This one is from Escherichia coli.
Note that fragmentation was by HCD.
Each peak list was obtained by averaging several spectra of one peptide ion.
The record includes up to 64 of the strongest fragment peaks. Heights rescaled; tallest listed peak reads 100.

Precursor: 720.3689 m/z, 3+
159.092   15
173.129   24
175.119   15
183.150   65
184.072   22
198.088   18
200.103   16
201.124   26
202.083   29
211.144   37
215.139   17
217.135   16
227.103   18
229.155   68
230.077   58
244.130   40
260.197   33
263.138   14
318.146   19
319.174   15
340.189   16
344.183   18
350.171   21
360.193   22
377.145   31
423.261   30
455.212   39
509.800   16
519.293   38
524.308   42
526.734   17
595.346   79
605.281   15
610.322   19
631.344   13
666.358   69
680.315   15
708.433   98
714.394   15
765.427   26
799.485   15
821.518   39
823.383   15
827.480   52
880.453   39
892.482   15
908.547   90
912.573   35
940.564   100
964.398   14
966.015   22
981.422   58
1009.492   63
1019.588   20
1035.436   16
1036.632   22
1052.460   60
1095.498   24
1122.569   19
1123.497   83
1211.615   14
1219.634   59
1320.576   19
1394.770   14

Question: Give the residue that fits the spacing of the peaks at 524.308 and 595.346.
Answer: A gap of 71.038 fits alanine (A), residue mass 71.037.

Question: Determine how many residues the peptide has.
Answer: Its length is 18 residues.

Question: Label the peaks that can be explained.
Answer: {"y2 +IK": 260.197, "y3 +Y": 423.261, "y4 +T": 524.308, "y5 +A": 595.346, "y6 +L": 708.433, "y7 +L": 821.518, "y8 +S": 908.547, "b2 +ND": 230.077, "b3 +F": 377.145, "b5 +FR": 680.315, "b7 +WD": 981.422, "b8 +A": 1052.460, "b8++": 526.734, "b9 +A": 1123.497, "y9-NH3": 1019.588, "y9-H2O++": 509.800, "b7-NH3": 964.398, "b8-NH3": 1035.436, "b11-H2O": 1320.576, "a2": 202.083, "a9": 1095.498, "int. SL-CO": 173.129, "int. AQ": 200.103, "int. SL": 201.124, "int. FRWD": 605.281, "Imm-W": 159.092}

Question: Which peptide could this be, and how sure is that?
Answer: NDFFRWDAAQSLLATYIK
Probability: 0.99

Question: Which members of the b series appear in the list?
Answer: b2, b3, b5, b7, b8 and b9.

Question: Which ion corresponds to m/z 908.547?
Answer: m/z 908.547 is labelled y8, which refers to the last 8 residues (SLLATYIK), charge 1+.

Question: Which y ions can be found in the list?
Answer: y2, y3, y4, y5, y6, y7 and y8.